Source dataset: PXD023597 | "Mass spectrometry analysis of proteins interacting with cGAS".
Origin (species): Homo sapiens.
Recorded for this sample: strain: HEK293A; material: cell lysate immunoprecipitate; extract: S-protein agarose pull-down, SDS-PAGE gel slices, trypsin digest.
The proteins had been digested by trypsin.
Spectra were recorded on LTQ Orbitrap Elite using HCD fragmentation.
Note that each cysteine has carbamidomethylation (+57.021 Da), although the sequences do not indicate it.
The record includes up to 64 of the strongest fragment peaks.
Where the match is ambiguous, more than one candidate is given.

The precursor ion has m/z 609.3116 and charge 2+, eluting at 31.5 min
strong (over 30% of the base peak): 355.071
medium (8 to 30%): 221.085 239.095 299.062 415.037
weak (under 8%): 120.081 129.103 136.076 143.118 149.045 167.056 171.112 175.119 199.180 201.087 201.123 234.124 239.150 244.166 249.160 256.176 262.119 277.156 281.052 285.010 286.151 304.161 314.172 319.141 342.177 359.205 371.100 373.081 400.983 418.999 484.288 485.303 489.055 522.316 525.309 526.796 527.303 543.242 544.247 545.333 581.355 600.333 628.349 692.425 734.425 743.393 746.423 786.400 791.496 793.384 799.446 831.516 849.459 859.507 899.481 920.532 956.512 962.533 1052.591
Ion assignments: 244.166 (y2+) | 485.303 (y4+) | 600.333 (y5+) | 786.400 (y7+) | 899.481 (y8+) | 956.512 (y9+) | 262.119 (b2+) | 319.141 (b3+) | 129.103 (y1-H2O+) | 234.124 (a2+) | 120.081 (F immonium)
Proposed peptide: NFGIGQ(deam)DIQPK
Confidence in the match: moderate, 80%
Could also be: none close
Measured neutral mass: 1216.609 Da